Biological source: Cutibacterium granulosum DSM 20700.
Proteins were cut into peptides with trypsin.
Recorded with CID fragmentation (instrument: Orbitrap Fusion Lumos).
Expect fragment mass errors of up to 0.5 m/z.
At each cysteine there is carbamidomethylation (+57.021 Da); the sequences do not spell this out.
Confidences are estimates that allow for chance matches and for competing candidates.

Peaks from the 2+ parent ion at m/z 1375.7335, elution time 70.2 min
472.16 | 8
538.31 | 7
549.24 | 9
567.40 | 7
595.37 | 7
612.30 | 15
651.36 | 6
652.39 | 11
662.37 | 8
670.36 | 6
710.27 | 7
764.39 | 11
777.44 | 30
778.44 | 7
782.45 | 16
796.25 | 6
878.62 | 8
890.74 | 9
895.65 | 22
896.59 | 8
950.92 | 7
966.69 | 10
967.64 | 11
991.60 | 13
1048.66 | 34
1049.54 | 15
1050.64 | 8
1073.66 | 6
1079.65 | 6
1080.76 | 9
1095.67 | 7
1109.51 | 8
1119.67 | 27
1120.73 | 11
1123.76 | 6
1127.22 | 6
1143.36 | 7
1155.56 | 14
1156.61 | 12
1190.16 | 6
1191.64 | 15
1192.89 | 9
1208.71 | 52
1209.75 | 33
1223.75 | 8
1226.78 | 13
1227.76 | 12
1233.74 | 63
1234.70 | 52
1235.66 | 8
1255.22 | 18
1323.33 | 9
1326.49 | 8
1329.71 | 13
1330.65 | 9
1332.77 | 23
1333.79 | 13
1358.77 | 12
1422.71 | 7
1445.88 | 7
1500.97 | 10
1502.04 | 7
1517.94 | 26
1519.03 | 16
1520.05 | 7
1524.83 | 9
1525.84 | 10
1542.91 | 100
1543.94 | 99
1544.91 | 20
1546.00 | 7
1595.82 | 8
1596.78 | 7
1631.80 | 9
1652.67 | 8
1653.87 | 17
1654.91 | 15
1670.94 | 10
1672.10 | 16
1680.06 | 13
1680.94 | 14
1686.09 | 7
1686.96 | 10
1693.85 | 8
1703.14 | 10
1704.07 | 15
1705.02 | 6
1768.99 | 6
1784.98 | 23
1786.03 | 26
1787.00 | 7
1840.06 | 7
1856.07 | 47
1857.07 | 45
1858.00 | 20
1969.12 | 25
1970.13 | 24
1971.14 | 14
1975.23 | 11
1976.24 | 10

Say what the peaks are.
y5 (549.24) | y6 +I (662.37) | y7 +D (777.44) | y9 +TL (991.60) | y10 +G (1048.66) | y11 +A (1119.67) | y12 +N (1233.74) | y13 +V (1332.77) | y14 +L (1445.88) | y15 +P (1542.91) | y16 +Q (1670.94) | y17 +N (1784.98) | y18 +A (1856.07) | y19 +I (1969.12) | b6 (612.30) | b8 +GI (782.45) | b9 +I (895.65) | b10 +A (966.69) | b11 +N (1080.76) | b12 +Q (1208.71) | b15 +PLV (1517.94) | b17 +NA (1703.14) | y15-NH3 (1525.84) | b6-NH3 (595.37) | b7-H2O (651.36) | b7-NH3 (652.39) | b9-NH3 (878.62) | b12-NH3 (1191.64) | b15-NH3 (1500.97) | b17-NH3 (1686.09) | y7 13C (778.44) | b9 13C (896.59) | y10 13C (1049.54) | y11 13C (1120.73) | b12 13C (1209.75) | y12 13C (1234.70) | y13 13C (1333.79) | b15-NH3 13C (1502.04) | b15 13C (1519.03) | y15 13C (1543.94) | y17 13C (1786.03) | y18 13C (1857.07) | y19 13C (1970.13)

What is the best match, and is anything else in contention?
1. IEGQAIGIIANQPLVNAGTLDIDASEK, probability 0.99

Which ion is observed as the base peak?
At m/z 1542.91: y15, corresponding to the last 15 residues (PLVNAGTLDIDASEK), charge 1+.

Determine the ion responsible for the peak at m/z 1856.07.
m/z 1856.07 is y18: the last 18 residues (ANQPLVNAGTLDIDASEK), charge 1+.